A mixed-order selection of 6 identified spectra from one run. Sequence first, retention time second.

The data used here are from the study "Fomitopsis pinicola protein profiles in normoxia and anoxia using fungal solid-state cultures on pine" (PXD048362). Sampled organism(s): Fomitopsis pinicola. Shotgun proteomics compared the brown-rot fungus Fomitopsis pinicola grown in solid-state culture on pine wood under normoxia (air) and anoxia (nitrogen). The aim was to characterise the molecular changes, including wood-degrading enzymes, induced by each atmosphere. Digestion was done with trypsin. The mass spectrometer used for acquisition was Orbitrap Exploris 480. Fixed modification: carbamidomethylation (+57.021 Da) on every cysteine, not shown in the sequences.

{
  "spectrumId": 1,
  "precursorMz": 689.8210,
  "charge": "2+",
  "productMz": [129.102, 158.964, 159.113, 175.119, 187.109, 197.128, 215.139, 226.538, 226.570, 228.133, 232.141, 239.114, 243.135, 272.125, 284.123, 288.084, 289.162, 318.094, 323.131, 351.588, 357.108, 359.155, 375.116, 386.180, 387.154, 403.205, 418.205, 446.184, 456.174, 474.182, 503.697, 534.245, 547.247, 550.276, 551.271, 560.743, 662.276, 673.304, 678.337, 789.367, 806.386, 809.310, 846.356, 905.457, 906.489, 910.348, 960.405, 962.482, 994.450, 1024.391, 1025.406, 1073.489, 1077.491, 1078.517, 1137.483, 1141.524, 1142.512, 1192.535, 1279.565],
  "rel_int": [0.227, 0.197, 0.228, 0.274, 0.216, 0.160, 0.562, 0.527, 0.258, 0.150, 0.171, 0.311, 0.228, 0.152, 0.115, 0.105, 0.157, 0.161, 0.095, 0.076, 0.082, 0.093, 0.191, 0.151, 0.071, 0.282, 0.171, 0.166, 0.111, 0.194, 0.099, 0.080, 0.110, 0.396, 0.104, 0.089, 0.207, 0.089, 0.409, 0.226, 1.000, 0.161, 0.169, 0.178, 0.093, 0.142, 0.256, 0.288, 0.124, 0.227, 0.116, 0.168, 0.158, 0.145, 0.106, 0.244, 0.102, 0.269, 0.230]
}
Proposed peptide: VSDDGVQQFNNR
Confidence: confident
Lower-ranked matches: none found
Explained peaks:
ion	m/z
y6	806.386
y5	678.337
y4	550.276
y8	962.482
y3	403.205
y1	175.119
y10	1192.535
y11	1279.565
a2	159.113
y6-NH3	789.367
b2	187.109
b5	474.182
int. SDDG	375.116
y7	905.457
int. SDD	318.094
y2	289.162
int. DGV	272.125
y3-NH3	386.180
int. VQ	228.133
b3-H2O	284.123
b5-H2O	456.174
int. DDG	288.084
int. DDGV	387.154
RT (min): 25.4

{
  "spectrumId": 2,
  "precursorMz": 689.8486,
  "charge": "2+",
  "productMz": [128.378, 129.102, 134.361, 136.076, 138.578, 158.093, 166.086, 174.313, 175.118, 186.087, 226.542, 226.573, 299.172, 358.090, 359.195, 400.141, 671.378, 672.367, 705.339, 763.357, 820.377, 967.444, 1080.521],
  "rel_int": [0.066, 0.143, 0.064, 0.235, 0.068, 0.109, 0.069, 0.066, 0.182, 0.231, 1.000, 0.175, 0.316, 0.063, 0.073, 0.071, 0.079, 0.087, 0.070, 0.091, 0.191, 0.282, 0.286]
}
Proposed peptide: NAIIFGGVNTCGR
Confidence: confident
Lower-ranked matches: none found
Explained peaks:
ion	m/z
b3	299.172
y10	1080.521
y9	967.444
b2	186.087
y8	820.377
y1	175.118
a2	158.093
y7	763.357
RT (min): 53.7

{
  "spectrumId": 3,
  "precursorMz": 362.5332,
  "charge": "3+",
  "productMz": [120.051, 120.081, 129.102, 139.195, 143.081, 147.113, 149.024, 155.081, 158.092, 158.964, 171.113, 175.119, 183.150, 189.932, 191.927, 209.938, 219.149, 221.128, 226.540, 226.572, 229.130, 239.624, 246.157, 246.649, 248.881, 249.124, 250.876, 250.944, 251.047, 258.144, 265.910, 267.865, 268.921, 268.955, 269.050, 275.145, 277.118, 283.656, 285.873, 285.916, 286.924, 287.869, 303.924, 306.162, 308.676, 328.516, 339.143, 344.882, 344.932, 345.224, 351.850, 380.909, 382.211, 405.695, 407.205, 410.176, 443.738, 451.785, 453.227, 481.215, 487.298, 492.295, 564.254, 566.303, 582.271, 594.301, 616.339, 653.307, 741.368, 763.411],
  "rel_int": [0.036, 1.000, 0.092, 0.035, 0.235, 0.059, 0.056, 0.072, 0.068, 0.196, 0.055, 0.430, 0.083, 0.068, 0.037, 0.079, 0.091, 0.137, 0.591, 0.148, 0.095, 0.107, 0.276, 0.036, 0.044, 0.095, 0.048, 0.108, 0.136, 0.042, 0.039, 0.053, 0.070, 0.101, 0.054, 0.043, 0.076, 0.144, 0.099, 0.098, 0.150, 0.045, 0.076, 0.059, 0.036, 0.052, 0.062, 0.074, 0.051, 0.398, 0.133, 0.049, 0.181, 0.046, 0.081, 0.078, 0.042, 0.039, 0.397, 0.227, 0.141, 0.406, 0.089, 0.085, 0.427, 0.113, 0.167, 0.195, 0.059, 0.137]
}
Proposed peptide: GSGHAAIFVAR
Confidence: confident
Lower-ranked matches: none found
Explained peaks:
ion	m/z
immonium F	120.081
y1	175.119
y4	492.295
y3	345.224
y2	246.157
b6	481.215
b7	594.301
y2-NH3	229.130
a7	566.303
b5	410.176
y1-NH3	158.092
b4	339.143
b8	741.368
y4++	246.649
RT (min): 21.9

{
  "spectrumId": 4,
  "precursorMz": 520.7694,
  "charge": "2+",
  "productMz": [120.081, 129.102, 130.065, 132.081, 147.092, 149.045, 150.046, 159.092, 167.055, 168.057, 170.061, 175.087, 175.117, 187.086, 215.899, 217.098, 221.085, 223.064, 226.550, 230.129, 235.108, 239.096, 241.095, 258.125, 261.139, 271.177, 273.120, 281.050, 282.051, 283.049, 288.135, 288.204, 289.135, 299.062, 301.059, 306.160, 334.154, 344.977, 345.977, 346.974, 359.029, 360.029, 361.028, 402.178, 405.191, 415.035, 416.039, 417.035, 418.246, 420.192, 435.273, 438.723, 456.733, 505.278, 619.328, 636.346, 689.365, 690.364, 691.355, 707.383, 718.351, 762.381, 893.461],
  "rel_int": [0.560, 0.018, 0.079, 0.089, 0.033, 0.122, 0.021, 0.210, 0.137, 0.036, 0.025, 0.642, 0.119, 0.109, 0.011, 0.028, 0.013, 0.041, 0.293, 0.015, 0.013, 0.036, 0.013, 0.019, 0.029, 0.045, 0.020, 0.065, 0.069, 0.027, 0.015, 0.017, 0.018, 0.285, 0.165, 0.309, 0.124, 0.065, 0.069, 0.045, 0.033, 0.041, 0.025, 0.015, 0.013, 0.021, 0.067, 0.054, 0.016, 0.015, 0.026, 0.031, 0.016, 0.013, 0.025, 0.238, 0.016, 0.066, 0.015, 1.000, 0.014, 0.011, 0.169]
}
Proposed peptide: FWANSFLR
Confidence: confident
Lower-ranked matches: none found
Explained peaks:
ion	m/z
y6	707.383
immonium F	120.081
a2	306.160
y5	636.346
immonium W	159.092
y7	893.461
b2	334.154
y1	175.117
y6-NH3	690.364
y2-NH3	271.177
y7-NH3++	438.723
int. SF-H2O	217.098
y3	435.273
int. ANS	273.120
int. WA	258.125
y2	288.204
y6-H2O	689.365
y3-NH3	418.246
int. WA-CO	230.129
int. SF	235.108
y4-NH3	505.278
b3	405.191
RT (min): 71.9

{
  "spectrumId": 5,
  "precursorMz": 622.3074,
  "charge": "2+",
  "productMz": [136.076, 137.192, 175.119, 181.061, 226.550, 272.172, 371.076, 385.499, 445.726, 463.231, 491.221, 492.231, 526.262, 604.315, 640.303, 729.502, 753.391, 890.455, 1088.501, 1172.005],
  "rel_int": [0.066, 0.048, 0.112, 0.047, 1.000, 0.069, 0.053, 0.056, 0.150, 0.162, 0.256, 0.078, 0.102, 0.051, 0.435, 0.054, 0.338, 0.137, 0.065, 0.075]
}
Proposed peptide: [Gln->pyro-Glu]-QIEHLNTSYR
Confidence: confident
Lower-ranked matches: none found
Explained peaks:
ion	m/z
y5	640.303
y6	753.391
b4	491.221
a4	463.231
y7++	445.726
y7	890.455
y1	175.119
y4	526.262
immonium Y	136.076
b5	604.315
RT (min): 40.9

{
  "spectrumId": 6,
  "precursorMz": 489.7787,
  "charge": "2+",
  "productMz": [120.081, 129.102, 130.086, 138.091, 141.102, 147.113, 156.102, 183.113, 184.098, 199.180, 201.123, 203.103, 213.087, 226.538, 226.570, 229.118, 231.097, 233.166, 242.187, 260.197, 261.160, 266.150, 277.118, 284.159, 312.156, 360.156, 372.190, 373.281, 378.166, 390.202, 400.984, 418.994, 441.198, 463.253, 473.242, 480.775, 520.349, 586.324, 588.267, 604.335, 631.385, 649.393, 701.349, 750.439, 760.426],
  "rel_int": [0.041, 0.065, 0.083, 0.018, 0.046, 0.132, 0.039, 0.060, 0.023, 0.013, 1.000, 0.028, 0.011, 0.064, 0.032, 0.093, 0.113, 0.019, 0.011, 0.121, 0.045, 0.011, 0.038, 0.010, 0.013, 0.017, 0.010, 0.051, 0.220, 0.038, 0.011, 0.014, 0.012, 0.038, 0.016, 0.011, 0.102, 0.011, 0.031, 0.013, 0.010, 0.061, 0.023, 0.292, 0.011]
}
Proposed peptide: DLTEFLIK
Confidence: confident
Lower-ranked matches: none found
Explained peaks:
ion	m/z
a2	201.123
y6	750.439
int. TEF	378.166
y1	147.113
y2	260.197
int. TE	231.097
y4	520.349
b2	229.118
y1-NH3	130.086
y1-H2O	129.102
y5	649.393
y3	373.281
int. FL	261.160
immonium F	120.081
int. EF	277.118
int. EFL	390.202
b5-H2O	588.267
int. TE-CO	203.103
b6-H2O	701.349
int. FL-CO	233.166
int. TEF-H2O	360.156
b3-H2O	312.156
b4-H2O	441.198
int. TE-H2O	213.087
y2-H2O	242.187
precursor-H2O++	480.775
y5-H2O	631.385
int. EFL-H2O	372.190
RT (min): 84.6